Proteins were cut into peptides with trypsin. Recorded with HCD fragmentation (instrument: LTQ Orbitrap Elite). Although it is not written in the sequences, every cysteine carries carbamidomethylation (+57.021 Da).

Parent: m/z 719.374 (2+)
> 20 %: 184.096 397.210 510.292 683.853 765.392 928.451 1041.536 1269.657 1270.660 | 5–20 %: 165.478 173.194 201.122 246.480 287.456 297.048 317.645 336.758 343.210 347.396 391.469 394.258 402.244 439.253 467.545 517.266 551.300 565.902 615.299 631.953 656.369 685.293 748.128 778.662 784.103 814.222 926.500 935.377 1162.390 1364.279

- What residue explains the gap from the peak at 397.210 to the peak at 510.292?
  The separation is 113.082, consistent with leucine or isoleucine (L/I) at residue mass 113.084.

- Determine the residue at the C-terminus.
  Arginine, i.e. R.

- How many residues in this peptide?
  Its length is 11 residues.

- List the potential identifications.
  APK[Succinyl]IYTFDQVR
P(correct): 0.99

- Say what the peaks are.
  402.244	y_3+
517.266	y_4+
765.392	y_6+
928.451	y_7+
1041.536	y_8+
1269.657	y_9+
683.853	y_10++
397.210	b_3+
510.292	b_4+
439.253	internal PK[Succinyl]I
1270.660	y_9+ iso1